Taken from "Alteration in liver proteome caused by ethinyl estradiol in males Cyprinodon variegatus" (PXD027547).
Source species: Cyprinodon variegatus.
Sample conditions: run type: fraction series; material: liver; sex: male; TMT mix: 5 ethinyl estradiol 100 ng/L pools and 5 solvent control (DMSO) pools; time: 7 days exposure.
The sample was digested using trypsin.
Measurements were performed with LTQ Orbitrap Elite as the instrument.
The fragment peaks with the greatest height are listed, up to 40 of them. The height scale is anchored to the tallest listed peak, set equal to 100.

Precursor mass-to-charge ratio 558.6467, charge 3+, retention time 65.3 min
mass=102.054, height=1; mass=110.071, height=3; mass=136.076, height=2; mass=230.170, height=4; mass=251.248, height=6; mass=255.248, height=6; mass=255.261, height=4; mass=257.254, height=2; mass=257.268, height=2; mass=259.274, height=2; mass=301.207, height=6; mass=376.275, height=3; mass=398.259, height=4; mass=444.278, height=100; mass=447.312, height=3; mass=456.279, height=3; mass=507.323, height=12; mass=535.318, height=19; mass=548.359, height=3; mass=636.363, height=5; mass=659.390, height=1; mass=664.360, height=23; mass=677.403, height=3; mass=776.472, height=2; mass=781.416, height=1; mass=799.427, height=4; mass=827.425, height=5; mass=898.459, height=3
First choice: (tmt)-APHEYAVETAK(tmt)
Confidence in the match: very strong
PTMs: a TMT 6/10/11-plex tag on the N-terminus and a TMT 6/10/11-plex tag on K11
Molecular formula: C70[13C]8H122N16[15N]2O22
Calculated monoisotopic mass: 1672.9190 Da
Share of listed intensity explained: 46%
Source protein: Acetylserotonin O-methyltransferase-like (A0A3Q2G6K0)
Protein's organism: Cyprinodon variegatus
Fragment ions: 376.275: y1 | 447.312: y2 | 548.359: y3 | 677.403: y4 | 776.472: y5 | 301.207: b1 | 398.259: b2 | 535.318: b3 | 664.360: b4 | 827.425: b5 | 898.459: b6 | 659.390: y4-18 | 507.323: a3 | 636.363: a4 | 799.427: a5 | 102.054: E immonium | 110.071: H immonium | 136.076: Y immonium | 230.170: tag ion